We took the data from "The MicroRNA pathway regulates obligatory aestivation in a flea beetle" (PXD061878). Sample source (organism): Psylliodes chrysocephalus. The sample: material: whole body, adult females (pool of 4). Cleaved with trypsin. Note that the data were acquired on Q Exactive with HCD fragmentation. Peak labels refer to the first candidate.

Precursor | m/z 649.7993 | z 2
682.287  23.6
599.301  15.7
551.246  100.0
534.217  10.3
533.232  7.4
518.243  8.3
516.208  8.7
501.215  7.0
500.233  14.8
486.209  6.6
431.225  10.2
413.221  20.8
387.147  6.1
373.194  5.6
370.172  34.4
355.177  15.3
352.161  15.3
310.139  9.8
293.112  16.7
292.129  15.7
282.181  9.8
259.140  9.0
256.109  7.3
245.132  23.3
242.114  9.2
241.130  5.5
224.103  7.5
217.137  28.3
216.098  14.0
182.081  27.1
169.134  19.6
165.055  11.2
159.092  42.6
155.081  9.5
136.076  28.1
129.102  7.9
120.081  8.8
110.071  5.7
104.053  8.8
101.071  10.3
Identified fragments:
mz,ion
182.081,y1 +Y
310.139,y2 +Q
551.246,y5 +PGS
682.287,y6 +M
245.132,b2 +LM
518.243,b4 +WS
292.129,y2-18
293.112,y2-17
533.232,y5-18
534.217,y5-17
500.233,b4-18
599.301,b5-18
217.137,a2
155.081,int(PG)
216.098,int(SQ)
224.103,int(PGS-18)
242.114,int(PGS)
370.172,int(PGSQ)
101.071,imm(Q)
104.053,imm(M)
136.076,imm(Y)
159.092,imm(W)
Top candidate: LMWSVMPGSQY
Confidence: 0.99
Competing matches: none close
PTMs: none
Molecular formula: C59H87N13O16S2
Calculated monoisotopic mass: 1297.5835 Da
Mass error: +0.4 ppm
Share of listed intensity explained: 72%
Bond coverage: 6 of 10
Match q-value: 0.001
Protein match: PDZ domain-containing protein (PSYICH_LOCUS9258, A0A9P0GFR4)
Organism: Psylliodes chrysocephalus
Neutral mass: 1297.584 Da